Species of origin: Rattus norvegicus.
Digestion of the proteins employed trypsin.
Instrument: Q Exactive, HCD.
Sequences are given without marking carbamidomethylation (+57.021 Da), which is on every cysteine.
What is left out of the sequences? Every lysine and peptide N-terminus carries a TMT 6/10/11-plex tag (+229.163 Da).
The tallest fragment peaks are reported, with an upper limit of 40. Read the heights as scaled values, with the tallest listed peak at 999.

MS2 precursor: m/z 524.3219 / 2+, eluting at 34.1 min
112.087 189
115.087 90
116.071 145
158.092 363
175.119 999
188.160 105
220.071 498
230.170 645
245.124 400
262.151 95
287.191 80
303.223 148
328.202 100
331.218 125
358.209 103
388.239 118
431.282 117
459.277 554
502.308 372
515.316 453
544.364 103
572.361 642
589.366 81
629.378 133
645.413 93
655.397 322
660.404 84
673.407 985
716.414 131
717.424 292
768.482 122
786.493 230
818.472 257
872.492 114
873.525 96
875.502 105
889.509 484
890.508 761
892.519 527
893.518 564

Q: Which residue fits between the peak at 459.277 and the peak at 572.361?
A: Delta = 113.084; match: leucine or isoleucine (L/I) (residue mass 113.084).

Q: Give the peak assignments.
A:
175.12	y1+
673.41	b5+
230.17	intact tag
572.36	b4+
459.28	b3+
515.32	precursor-H2O++
245.12	y2-NH3+
158.09	y1-NH3+
655.40	b5-H2O+
717.42	y7+
786.49	b6+
112.09	Imm-R-NH3
303.22	a1+
331.22	b1+
768.48	b6-H2O+
388.24	b2+
431.28	a3+
544.36	a4+
358.21	y3-NH3+
873.53	b7+
262.15	y2+
645.41	a5+
660.40	y6+
589.37	y5+

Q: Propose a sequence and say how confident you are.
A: TGALTLSR, probability 99%

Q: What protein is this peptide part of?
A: Leukosialin (Spn, P13838), residues 262 to 269.

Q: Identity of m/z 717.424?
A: The ion observed at m/z 717.424 is y7+. It represents the last 7 residues (GALTLSR), charge 1+.